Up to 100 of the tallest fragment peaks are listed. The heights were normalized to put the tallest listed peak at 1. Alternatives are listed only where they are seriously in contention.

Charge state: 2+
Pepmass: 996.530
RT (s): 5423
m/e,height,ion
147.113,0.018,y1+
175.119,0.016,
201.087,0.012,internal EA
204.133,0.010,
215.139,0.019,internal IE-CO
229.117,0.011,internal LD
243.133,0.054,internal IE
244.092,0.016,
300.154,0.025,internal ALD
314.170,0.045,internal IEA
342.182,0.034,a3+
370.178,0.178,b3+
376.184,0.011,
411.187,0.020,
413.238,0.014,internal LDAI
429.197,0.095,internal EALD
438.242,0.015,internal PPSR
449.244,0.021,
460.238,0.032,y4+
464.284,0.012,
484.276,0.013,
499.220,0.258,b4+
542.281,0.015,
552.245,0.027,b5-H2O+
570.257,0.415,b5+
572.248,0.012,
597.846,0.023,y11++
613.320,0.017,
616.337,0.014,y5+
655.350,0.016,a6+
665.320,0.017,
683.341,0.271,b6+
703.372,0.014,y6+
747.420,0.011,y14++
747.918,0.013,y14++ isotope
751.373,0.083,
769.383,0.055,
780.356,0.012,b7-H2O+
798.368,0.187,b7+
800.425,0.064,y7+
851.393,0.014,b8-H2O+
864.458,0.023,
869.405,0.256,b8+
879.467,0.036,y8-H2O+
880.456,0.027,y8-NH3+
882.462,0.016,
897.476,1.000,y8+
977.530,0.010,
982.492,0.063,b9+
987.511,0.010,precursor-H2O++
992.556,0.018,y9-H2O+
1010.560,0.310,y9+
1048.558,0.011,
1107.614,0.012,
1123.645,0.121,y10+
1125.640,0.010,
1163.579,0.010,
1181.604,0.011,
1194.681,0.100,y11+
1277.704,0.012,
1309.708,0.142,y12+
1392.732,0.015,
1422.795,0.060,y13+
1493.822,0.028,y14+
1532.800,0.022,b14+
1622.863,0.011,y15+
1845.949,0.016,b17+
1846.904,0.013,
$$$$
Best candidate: C(+39.99)LIEALDAILPPSRPTDK
Estimated probability: 70%
Measured neutral mass: 1991.045 Da

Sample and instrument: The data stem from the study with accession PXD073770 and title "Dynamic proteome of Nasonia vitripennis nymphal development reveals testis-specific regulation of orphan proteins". The biological source of the sample is Nasonia vitripennis. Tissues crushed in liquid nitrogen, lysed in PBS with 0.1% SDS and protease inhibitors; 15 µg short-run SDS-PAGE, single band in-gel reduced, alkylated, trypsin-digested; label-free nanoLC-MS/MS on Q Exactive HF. Digestion was done with trypsin. The data come from Q Exactive HF.